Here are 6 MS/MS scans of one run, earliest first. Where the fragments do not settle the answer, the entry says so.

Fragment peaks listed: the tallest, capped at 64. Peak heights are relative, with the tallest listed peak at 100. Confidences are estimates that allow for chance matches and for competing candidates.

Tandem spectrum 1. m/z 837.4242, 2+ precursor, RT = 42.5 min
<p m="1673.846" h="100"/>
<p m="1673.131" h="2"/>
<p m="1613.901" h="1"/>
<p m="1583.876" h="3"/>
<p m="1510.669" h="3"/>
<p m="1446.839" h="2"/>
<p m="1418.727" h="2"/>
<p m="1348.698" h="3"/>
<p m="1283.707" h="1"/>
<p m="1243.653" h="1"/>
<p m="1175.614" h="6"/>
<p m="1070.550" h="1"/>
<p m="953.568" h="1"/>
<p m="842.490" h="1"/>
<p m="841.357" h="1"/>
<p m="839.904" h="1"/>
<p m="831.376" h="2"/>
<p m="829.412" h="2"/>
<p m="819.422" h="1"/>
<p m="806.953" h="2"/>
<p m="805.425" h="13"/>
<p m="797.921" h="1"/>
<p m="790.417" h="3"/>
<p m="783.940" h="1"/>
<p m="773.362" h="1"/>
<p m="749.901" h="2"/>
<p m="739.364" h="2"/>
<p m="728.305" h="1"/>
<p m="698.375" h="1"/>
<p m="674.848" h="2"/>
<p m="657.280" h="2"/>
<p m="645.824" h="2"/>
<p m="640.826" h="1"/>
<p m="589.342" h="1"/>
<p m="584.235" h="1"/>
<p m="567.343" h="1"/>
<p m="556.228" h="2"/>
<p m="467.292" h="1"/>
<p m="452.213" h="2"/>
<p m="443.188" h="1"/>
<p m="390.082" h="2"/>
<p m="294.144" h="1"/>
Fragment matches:
294.144 y2
452.213 y4
790.417 y7
1175.614 y11
645.824 y12²⁺
1418.727 y14
556.228 b7
657.280 b8
953.568 y9-CH4SO
805.425 precursor-CH4SO²⁺
1673.846 precursor
Sequence: [Acetyl]-AAAAGDGTVKPLQSAM[Oxidation]K (confidence 90%)
Molecular formula: C70H120N20O25S | Calculated mass: 1672.8454 Da | Cleavages seen: 8 of 16 | Precursor neutral mass: 1672.834 Da

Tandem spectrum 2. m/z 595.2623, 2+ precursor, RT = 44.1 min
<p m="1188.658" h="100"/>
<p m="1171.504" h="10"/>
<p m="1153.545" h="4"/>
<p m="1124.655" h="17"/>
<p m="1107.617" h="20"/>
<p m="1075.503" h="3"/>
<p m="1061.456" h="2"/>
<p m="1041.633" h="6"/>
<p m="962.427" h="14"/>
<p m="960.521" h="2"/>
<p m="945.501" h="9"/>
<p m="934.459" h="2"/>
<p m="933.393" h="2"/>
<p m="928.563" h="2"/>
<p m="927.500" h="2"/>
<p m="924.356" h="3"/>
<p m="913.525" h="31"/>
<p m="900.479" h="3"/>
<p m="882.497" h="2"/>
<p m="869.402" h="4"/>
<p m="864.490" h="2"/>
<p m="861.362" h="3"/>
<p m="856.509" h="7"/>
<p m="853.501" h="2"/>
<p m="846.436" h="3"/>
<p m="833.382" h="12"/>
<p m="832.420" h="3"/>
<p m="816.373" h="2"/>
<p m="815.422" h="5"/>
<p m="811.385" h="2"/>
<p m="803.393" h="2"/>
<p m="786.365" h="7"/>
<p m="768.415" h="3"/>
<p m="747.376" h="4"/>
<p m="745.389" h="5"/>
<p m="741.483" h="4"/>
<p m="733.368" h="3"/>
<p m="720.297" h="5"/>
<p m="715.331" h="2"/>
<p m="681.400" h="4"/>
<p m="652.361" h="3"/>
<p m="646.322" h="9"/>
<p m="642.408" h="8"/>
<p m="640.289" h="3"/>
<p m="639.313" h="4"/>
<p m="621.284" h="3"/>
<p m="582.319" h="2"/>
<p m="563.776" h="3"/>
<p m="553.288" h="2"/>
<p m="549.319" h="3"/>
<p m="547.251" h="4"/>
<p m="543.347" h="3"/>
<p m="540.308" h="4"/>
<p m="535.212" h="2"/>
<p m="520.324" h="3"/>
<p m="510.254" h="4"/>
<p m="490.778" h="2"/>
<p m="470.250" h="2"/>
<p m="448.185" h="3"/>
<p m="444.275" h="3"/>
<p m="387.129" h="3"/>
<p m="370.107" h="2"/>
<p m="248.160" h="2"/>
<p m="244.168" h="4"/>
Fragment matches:
248.160 y2
510.254 y4
786.365 y6
933.393 y7
1061.456 y8
621.284 y5-H2O
869.402 y7-CH4SO
387.129 b3-NH3
924.356 b7-H2O
Sequence: QQM[Oxidation]FEFDTK (confidence 90%)
Molecular formula: C52H76N12O18S | Calculated mass: 1188.5121 Da | Cleavages seen: 5 of 8 | Precursor neutral mass: 1188.510 Da
Likely interfering peptide: M[Oxidation]KGDVVVSLPK, 2+, precursor 594.84. Ions: b4 448.185, y5 543.347, b5 547.251, b6 646.322, y7 741.483, b7 745.389, b8 832.420, y8 856.509, b9 945.501, y10 1041.633

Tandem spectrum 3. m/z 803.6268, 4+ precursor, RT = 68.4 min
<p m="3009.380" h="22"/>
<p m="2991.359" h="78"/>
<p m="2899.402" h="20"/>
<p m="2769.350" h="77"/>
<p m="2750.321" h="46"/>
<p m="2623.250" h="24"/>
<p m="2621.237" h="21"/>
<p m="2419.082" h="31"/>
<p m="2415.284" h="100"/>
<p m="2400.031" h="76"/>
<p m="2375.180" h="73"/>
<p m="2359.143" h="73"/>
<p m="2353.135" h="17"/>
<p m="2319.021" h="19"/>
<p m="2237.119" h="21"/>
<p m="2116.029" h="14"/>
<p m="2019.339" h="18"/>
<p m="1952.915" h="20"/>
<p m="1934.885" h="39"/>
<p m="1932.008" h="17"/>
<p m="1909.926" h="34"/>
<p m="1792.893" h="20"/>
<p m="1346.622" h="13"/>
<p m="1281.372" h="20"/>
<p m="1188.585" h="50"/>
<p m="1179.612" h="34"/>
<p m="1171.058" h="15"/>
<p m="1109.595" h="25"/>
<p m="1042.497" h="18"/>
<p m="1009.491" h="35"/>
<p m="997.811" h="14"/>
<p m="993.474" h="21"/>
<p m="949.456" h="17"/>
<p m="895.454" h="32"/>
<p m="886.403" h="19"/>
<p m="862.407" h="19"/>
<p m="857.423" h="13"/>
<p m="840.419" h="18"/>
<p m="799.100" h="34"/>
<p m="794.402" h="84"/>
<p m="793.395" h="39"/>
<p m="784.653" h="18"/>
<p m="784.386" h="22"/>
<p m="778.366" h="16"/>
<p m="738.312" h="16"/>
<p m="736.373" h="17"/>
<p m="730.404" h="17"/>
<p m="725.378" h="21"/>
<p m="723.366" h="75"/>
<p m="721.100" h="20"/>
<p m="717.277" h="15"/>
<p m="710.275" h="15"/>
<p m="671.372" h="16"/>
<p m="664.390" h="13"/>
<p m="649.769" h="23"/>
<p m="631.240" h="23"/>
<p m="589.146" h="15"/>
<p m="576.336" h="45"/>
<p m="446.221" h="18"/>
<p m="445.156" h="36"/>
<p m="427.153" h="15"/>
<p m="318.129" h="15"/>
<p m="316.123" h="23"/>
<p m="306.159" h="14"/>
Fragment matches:
576.336 y5
723.366 y6
794.402 y7
895.454 y8
1009.491 y9
1909.926 y17
445.156 b4
631.240 b5
993.474 b26³⁺
446.221 y4-NH3
730.404 y7-CH4SO
2750.321 y24-NH3
427.153 b4-H2O
949.456 b16-H2O²⁺
1042.497 b18-H2O²⁺
Sequence: DAEEWFHTKSAELNKEVSTNTAM[Oxidation]IQTSK (confidence 90%)
Molecular formula: C137H215N37O50S | Calculated mass: 3210.5139 Da | Cleavages seen: 9 of 27 | Precursor neutral mass: 3210.478 Da

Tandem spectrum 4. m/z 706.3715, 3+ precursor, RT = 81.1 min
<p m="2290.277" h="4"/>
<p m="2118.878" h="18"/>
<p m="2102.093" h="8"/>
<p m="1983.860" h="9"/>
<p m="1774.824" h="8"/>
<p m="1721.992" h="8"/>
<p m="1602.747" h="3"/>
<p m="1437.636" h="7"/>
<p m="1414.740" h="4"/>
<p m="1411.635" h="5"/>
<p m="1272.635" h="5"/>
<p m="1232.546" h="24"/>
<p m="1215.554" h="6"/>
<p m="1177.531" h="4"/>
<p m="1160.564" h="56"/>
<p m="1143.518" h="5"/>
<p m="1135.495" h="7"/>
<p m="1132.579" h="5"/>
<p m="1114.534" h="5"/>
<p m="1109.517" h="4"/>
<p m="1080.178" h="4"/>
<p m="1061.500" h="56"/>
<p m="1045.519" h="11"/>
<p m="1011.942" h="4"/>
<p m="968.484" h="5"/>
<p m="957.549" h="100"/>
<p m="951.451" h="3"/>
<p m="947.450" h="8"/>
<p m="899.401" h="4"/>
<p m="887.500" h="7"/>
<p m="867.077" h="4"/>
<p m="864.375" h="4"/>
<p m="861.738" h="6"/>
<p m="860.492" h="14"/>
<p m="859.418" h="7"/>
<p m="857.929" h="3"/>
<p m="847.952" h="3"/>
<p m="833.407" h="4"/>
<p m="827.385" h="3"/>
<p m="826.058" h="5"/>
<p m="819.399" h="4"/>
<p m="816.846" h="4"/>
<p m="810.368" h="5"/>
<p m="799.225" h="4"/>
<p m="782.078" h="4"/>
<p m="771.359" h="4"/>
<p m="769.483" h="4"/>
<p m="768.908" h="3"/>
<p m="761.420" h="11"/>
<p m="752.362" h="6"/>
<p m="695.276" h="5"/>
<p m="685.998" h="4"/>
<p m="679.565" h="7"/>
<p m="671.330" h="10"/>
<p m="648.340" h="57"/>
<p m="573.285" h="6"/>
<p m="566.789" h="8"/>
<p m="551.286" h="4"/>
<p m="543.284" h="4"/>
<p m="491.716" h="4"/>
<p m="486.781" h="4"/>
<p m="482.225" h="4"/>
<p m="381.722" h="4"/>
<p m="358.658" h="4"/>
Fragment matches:
551.286 y4
648.340 y5
761.420 y6
860.492 y7
957.549 y8
947.450 b8
1061.500 b9
1160.564 b10
1143.518 b10-NH3
Sequence: NKFVQNSENVPVLPFTQR (confidence 90%)
Molecular formula: C95H149N27O28 | Calculated mass: 2116.1065 Da | Cleavages seen: 7 of 17 | Precursor neutral mass: 2116.093 Da

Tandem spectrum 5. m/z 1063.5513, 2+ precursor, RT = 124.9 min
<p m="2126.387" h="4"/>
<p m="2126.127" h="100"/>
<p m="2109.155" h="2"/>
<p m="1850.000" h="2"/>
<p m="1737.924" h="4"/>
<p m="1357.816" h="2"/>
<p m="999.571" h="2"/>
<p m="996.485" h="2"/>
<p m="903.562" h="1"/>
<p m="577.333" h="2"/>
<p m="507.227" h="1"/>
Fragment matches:
903.562 y8
1357.816 y12
1850.000 y16
996.485 b8
999.571 y9-H2O
2126.127 precursor
Sequence: FEIYSENILNSLKDITVK (confidence 60%); none of these (confidence 40%)
Precursor neutral mass: 2125.088 Da

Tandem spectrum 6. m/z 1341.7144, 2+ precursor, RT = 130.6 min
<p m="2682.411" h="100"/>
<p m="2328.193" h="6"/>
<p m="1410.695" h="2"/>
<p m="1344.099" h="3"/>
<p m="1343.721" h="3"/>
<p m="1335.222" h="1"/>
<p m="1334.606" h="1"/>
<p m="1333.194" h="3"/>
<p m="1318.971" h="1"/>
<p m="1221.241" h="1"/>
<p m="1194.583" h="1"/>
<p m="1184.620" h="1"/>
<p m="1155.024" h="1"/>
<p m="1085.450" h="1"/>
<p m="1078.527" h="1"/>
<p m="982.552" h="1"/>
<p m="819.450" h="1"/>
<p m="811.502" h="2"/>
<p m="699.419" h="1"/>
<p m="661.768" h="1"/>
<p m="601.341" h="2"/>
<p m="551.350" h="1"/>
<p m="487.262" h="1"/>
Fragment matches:
487.262 y4
2328.193 y20
551.350 b5
811.502 b7
982.552 y9-H2O
1333.194 precursor-NH3²⁺
Sequence: LQLPVFLQQM[Oxidation]QNPESLSILTNPR (confidence 60%); none of these (confidence 40%)
Precursor neutral mass: 2681.414 Da

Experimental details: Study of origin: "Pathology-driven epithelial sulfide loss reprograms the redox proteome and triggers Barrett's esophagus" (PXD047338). Species: Homo sapiens. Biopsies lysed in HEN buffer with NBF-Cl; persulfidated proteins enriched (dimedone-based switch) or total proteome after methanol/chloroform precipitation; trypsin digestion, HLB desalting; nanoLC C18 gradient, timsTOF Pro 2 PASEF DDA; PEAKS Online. The sample: material: esophageal biopsy. Proteins were cut into peptides with trypsin. The measurements were made on timsTOF Pro 2.